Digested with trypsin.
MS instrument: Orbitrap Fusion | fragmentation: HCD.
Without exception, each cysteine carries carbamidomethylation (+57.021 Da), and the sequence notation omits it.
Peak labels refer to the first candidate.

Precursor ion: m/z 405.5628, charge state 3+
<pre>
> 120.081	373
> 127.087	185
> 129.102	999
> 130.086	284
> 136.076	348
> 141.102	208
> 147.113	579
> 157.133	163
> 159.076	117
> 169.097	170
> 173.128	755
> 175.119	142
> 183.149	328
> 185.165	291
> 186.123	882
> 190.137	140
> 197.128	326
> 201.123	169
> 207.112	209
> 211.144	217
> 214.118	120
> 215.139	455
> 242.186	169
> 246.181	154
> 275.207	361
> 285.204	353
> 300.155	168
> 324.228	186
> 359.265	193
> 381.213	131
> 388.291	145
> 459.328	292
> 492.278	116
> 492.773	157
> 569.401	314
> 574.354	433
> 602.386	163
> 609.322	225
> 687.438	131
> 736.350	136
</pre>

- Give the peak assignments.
  y1-H2O (129.10), y1-NH3 (130.09), y1 (147.11), a2 (186.12), b2 (214.12), y2 (275.21), int DAL (300.16), y3 (388.29), y4 (459.33), y9-H2O++ (492.28), y9-NH3++ (492.77), y5 (574.35), y6 (687.44)

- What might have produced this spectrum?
  NVQDALDALKK
ID confidence: 99%

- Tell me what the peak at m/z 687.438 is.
  m/z 687.438 is y6: the last 6 residues (LDALKK), charge 1+.

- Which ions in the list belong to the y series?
  y1, y2, y3, y4, y5 and y6.

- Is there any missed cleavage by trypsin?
  Missed after K10; count 1.

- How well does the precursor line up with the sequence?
  With a calculated m/z of 405.5628, the error comes to -0.1 ppm.